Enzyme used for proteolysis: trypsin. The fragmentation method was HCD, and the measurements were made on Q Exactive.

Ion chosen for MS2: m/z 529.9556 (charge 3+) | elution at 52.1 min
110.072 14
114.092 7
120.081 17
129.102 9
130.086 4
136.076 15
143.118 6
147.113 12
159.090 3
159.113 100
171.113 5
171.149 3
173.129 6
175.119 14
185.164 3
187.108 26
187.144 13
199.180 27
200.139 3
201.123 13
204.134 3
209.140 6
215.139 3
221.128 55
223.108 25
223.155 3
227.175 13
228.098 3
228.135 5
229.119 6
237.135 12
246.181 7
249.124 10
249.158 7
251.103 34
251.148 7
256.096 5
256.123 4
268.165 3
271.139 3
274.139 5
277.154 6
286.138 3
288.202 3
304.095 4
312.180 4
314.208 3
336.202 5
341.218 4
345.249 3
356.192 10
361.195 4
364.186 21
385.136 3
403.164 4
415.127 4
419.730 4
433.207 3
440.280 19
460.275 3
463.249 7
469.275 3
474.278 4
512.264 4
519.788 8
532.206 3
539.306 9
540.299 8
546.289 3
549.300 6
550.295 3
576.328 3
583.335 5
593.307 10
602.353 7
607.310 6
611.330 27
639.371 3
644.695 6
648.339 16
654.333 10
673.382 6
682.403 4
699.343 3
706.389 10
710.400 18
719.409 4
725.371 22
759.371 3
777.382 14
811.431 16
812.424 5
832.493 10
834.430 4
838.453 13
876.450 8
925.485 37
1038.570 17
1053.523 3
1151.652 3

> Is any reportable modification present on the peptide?
No, there is none to report.

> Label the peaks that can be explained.
y1 175.119
y2 312.180
y4 539.306
y5 654.333
y6 725.371
y7 838.453
y7 2+ 419.730
y8 925.485
y8 2+ 463.249
y9 1038.570
y9 2+ 519.788
y10 1151.652
y10 2+ 576.328
b2 187.108
b3 274.139
a2 159.113
internal IIS 314.208
internal SYI 364.186
Imm-H 110.072
Imm-Y 136.076

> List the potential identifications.
#1 SVSYIISLADNIHR [very strong]
Likely co-fragmented peptide: HVVFGAVVEGMDVVK/3 at m/z 529.29, with y1 147.113, b2 237.135, y2 246.181, b3 336.202, y3 345.249, y4 460.275, b6 611.330, y6 648.339, b7 710.400, y7 777.382, y8 876.450